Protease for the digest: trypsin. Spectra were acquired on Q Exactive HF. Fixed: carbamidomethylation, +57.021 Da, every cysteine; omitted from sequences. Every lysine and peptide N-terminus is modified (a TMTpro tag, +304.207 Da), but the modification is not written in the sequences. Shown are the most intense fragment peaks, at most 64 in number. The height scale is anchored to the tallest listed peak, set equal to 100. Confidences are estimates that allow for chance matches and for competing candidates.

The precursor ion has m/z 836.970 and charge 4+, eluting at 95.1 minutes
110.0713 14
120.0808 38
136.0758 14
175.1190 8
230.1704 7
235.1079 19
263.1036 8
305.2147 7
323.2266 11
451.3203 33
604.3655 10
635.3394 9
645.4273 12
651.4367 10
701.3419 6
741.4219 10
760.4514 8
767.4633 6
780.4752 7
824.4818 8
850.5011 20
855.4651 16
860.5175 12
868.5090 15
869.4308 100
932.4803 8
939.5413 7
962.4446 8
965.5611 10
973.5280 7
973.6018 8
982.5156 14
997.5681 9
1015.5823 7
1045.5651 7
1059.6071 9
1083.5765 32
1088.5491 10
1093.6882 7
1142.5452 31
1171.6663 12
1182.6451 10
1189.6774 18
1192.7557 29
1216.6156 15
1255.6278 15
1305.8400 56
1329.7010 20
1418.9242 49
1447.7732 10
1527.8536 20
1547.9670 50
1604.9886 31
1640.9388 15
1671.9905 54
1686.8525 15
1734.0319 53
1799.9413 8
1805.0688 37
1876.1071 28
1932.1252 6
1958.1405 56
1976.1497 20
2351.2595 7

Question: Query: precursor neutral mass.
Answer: Evaluating 4 × (m/z − 1.00728) gives 3343.851 Da.

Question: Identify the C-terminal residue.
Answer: It is arginine (R).

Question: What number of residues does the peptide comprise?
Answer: Residue count: 25.

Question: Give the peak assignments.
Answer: 869.4308 y8 | 1305.8400 b6 | 1734.0319 b10 | 1547.9670 b8 | 1418.9242 b7 | 1805.0688 b11 | 1142.5452 y10 | 1604.9886 b9 | 1192.7557 b5 | 1876.1071 b12 | 1255.6278 y11 | 982.5156 y9 | 175.1190 y1 | 1093.6882 b4 | 305.2147 intact tag | 701.3419 y6

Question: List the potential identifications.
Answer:
#1 LKDQVLLEGEAATLLCLPAACPTPR: very high